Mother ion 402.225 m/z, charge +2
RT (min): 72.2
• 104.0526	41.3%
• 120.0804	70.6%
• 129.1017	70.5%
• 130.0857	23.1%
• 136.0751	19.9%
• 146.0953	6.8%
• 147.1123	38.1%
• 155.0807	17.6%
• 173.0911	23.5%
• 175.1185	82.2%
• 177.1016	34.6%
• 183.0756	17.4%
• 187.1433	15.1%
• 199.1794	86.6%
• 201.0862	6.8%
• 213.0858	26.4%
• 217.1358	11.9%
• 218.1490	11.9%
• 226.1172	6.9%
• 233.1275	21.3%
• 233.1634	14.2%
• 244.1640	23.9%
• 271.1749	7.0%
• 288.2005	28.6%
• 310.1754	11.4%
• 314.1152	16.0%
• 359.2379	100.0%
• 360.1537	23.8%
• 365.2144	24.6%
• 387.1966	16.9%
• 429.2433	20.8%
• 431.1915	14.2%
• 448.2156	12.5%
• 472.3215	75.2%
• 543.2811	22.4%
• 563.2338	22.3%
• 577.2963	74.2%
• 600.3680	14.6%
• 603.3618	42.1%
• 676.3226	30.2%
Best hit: EAMLALR (0.99)
Chemical formula: C34H62N10O10S
Calculated monoisotopic mass: 802.4371 Da
Matched intensity: 36%
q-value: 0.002
Source protein: Protein TonB (VC_1544, Q9KRU0)
Location: 171-177
Observed mass: 802.435 Da
Order not shown by the fragments: E1-A2
Peak annotations: 104.05 (imm. M), 173.09 (a2), 175.12 (y1), 183.08 (b2-H2O), 201.09 (b2), 271.17 (y2-NH3), 288.20 (y2), 314.12 (b3-H2O), 359.24 (y3), 472.32 (y4), 603.36 (y5)

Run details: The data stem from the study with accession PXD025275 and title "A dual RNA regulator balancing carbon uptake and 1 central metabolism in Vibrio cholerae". The sample under study is from Vibrio cholerae O1 biovar El Tor str. N16961. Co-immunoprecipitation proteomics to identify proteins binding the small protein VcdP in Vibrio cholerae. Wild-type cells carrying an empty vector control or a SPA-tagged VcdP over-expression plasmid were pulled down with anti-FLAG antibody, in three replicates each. Experimental condition: material: cell lysate immunoprecipitate; genotype: wild type with empty vector control; treatment: anti-FLAG pull-down; medium: LB; time: mid-log phase. Proteolytic enzyme: trypsin. Recorded with HCD fragmentation (instrument: Q Exactive Plus).